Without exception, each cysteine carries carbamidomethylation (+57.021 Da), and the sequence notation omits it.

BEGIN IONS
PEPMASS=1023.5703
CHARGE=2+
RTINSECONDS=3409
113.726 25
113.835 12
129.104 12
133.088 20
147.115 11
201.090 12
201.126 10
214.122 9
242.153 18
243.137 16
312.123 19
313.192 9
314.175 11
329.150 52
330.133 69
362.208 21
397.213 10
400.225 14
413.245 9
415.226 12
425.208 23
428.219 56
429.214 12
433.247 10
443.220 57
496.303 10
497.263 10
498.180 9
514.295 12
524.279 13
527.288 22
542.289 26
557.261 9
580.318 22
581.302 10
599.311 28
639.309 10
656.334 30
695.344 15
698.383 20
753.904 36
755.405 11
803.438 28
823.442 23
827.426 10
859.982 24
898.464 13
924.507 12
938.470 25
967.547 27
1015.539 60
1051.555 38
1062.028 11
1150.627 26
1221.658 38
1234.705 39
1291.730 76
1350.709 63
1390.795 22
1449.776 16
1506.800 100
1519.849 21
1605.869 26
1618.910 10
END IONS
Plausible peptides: {"DVNVVEVGPGIGALTEHLAR": 0.90}
Modified residues: none | Elemental formula: C89H148N26O29 | Intensity explained: 30% | Bond coverage: 8 of 19 | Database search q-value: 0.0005 | From protein: Ribosomal RNA small subunit methyltransferase A (rsmA, A0A2R8A3H1) | Location: 52-71 | Precursor neutral mass: 2045.126 Da | Stretches of unproven order: D1-N3, P9-I11, G12-E16, H17-R20
Ion assignments: {"IGA internal": 242.153, "b3-NH3": 312.123, "VNV internal": 313.192, "b3": 329.150, "a4": 400.225, "ALTE internal": 415.226, "b4": 428.219, "y4": 496.303, "b5": 527.288, "b6-NH3": 639.309, "b6": 656.334, "b7": 755.405, "y9": 967.547, "y12": 1234.705, "y13": 1291.730, "y14": 1390.795, "y15": 1519.849, "y16": 1618.910}
Likely also present: EAELVGVEAVIDKDFASQK (2+, m/z 1024.55): y1 147.115, b2 201.090, b3 330.133, y3 362.208, y4 433.247, b4 443.220, b5 542.289, y5 580.318, b6 599.311, y6 695.344, b7 698.383, y7 823.442, b8 827.426, b9 898.464, y8 938.470, y9 1051.555, y10 1150.627, y11 1221.658, y12 1350.709, y13 1449.776, y14 1506.800, y15 1605.869

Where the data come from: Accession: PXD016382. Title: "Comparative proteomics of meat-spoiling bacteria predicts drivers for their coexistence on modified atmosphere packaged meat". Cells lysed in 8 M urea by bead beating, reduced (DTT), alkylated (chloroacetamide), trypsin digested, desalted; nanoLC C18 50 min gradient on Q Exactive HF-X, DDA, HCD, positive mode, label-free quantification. The sample: material: bacterial cells; medium: meat simulation medium; time: exponential growth phase. The protease used was trypsin. Acquisition details: instrument Q Exactive HF-X, fragmentation HCD.